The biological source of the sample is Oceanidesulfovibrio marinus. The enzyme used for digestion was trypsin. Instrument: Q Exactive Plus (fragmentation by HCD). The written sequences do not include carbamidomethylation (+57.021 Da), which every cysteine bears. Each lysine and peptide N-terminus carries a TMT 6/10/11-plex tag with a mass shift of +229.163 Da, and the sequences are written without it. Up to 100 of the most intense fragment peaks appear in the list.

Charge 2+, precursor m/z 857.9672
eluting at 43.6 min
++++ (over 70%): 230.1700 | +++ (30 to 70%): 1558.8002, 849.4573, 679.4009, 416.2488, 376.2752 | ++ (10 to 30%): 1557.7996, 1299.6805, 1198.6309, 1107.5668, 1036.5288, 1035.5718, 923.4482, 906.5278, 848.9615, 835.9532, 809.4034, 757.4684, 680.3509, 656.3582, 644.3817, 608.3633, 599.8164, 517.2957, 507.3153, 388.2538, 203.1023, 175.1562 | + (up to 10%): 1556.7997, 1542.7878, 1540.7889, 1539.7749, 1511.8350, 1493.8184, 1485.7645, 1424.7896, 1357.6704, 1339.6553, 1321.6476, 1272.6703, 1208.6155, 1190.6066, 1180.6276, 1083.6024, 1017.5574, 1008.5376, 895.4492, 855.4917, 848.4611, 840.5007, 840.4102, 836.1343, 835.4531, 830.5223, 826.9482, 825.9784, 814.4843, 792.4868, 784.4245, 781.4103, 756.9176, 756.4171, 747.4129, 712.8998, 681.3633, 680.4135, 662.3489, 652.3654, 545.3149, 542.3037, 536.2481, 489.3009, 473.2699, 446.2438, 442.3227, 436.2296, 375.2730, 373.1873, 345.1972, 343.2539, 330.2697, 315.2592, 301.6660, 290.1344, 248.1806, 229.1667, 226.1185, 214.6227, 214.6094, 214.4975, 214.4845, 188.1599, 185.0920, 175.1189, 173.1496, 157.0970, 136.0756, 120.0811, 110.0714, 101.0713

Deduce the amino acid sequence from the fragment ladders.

A neutral mass of 1713.920 Da follows from the precursor at m/z 857.9672 with charge 2+.

y series (read from the C-terminus; start 19.018, water plus a proton):
y1 376.2752: +357.2574 = K(+229.16)
y2 507.3153: +131.0401 = M
y3 608.3633: +101.0480 = T
y4 679.4009: +71.0376 = A
y5 792.4868: +113.0859 = L/I
y6 906.5278: +114.0410 = N
y7 1035.5718: +129.0440 = E
y8 1198.6309: +163.0591 = Y
y9 1299.6805: +101.0496 = T
MH+ - last y ion: 415.25 = W with the terminal +229.16

b series, reading in from the N-terminus, initial value a proton (1.007):
b1 416.2488: +415.2415 = W with the terminal +229.16
b2 517.2957: +101.0469 = T
b4 809.4034: +292.1077 = a gap consistent with E + Y
b5 923.4482: +114.0448 = N
b6 1036.5288: +113.0806 = L/I
b7 1107.5668: +71.0380 = A
b8 1208.6155: +101.0487 = T
b9 1339.6553: +131.0398 = M
MH+ - H2O - last b ion: 357.26 = K(+229.16)

The matched peptide is WTYENIATMK, calculated mass 1713.917 Da. The masses do not tell L from I, so that choice is not read from the ladders.

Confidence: 99%
Peaks accounted for: 230.1700 tag ion, 376.2752 y(1), 416.2488 b(1), 679.4009 y(4), 849.4573 precursor-NH3(2+), 848.9615 precursor-H2O(2+), 608.3633 y(3), 517.2957 b(2), 923.4482 b(5), 1299.6805 y(9), 507.3153 y(2), 809.4034 b(4), 1198.6309 y(8), 906.5278 y(6), 1036.5288 b(6), 388.2538 a(1), 599.8164 y(8)(2+), 1107.5668 b(7), 1035.5718 y(7), 792.4868 y(5), 1208.6155 b(8), 1008.5376 a(6), 781.4103 a(4), 1339.6553 b(9), 652.3654 a(3), 489.3009 a(2), 662.3489 b(3)-H2O, 895.4492 a(5), 1190.6066 b(8)-H2O, 1321.6476 b(9)-H2O, 136.0756 Y immonium, 1180.6276 y(8)-H2O, 1017.5574 y(7)-H2O